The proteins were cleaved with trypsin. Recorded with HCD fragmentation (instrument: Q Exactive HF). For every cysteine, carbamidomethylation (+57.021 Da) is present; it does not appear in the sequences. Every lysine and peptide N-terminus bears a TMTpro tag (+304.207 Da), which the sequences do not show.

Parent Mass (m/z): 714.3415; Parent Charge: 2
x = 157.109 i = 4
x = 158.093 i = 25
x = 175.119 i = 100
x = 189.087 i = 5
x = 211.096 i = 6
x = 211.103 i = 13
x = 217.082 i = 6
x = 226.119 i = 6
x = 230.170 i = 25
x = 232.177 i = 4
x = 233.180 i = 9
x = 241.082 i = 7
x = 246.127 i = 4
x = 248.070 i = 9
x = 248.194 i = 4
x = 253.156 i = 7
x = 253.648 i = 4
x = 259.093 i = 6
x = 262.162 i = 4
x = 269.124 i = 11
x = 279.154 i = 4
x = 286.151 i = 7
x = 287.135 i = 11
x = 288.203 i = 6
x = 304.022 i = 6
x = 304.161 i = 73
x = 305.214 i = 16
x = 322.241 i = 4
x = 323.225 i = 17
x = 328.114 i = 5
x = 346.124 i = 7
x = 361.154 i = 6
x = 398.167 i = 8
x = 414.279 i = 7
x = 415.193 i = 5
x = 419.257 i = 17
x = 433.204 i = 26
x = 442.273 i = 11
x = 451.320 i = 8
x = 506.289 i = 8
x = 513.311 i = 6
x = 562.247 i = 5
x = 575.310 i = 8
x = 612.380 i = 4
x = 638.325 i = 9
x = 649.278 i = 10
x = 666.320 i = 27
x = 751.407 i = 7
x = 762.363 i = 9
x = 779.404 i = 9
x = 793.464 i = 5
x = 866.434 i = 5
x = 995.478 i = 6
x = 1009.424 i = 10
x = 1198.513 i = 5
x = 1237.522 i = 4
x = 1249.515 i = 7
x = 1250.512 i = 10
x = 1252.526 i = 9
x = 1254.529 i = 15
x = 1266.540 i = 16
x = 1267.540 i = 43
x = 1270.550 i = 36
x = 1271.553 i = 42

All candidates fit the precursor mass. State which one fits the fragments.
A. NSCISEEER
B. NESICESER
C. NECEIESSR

A, peptide NSCISEEER. In terms of matched b and y ions, the counts are 13 for A, 4 for B and 3 for C.

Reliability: near certain
Fragment matches: 157.109 [y(1)-H2O], 158.093 [y(1)-NH3], 175.119 [y(1)], 189.087 [int(SE-CO)], 217.082 [int(SE)], 241.082 [int(EE-H2O)], 248.070 [int(SC)], 259.093 [int(EE)], 286.151 [y(2)-H2O], 287.135 [y(2)-NH3], 304.161 [y(2)], 305.214 [cleaved tag], 328.114 [int(SEE-H2O)], 346.124 [int(SEE)], 361.154 [int(SCI)], 415.193 [y(3)-H2O], 419.257 [b(1)], 433.204 [y(3)], 506.289 [b(2)], 562.247 [y(4)], 638.325 [a(3)], 649.278 [y(5)], 666.320 [b(3)], 751.407 [a(4)], 762.363 [y(6)], 779.404 [b(4)], 866.434 [b(5)], 995.478 [b(6)], 1009.424 [y(8)]